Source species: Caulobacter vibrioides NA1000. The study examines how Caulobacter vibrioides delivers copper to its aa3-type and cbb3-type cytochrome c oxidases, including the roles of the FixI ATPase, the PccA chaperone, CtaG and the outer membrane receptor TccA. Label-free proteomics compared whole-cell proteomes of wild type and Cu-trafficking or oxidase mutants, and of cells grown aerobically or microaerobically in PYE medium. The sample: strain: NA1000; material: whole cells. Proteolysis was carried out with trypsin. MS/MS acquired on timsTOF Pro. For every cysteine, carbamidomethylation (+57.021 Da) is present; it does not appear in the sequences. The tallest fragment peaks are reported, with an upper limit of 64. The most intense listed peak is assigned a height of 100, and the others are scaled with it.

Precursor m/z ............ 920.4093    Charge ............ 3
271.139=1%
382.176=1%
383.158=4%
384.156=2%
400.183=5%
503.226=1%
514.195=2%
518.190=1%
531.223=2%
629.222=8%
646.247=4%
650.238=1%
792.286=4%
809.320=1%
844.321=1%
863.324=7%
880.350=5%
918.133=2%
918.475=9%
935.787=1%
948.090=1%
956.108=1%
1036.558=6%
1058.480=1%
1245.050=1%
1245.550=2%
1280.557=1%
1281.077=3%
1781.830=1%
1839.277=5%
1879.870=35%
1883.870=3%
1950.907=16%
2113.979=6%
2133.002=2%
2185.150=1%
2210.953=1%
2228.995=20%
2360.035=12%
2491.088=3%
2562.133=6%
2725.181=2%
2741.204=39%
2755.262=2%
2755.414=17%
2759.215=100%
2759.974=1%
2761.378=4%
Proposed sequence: QAAEMDYAPCFNMGHPLAFQFASR
Confidence: 0.90
Mods: only the fixed ones | Precursor error: -1.1 ppm | Share of listed intensity explained: 69% | Cleavages seen: 8 of 23 | Organism: Caulobacter vibrioides | Observed mass: 2758.206 Da
Marked peaks: y9 at 1036.558, y16 at 1879.870, y17 at 1950.907, y18 at 2113.979, y19 at 2228.995, y20 at 2360.035, y21²⁺ at 1245.050, y22²⁺ at 1280.557, b3 at 271.139, b4 at 400.183, b5 at 531.223, b6 at 646.247, b7 at 809.320, b8 at 880.350, b4-H2O at 382.176, b4-NH3 at 383.158, b5-NH3 at 514.195, b6-NH3 at 629.222, b7-NH3 at 792.286, b8-NH3 at 863.324, a5 at 503.226, p at 2759.215, internal PCFNM at 650.238, y21²⁺ M+1 at 1245.550